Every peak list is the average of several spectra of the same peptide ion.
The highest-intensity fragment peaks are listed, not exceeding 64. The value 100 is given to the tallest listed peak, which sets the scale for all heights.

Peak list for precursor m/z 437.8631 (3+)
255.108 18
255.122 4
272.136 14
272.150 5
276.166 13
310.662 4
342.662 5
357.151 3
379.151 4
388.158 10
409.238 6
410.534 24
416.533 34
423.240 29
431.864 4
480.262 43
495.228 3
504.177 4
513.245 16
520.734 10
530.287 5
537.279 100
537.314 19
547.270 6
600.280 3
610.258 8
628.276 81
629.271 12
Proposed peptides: {"DRPGSDM[+15.9949]GGFTR": "99%"}
Molecular formula: C52H82N18O20S; Matched intensity: 85%; Bond coverage: 7 of 11
Peak labels: 276.17 = y2; 423.24 = y3; 480.26 = y4; 537.28 = y5; 342.66 = y6++; 520.73 = y10++; 272.14 = b2; 513.25 = b5; 628.28 = b6; 388.16 = b7++; 310.66 = y6-CH4SO++; 255.11 = b2-NH3; 495.23 = b5-H2O; 610.26 = b6-H2O; 379.15 = b7-H2O++; 600.28 = a6; 416.53 = precursor-CH4SO+++; 431.86 = precursor-H2O+++; 504.18 = int PGSDM[+15.9949]; 629.27 = b6 isotope

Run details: The sample was obtained from Zea mays. Fragmentation by CID.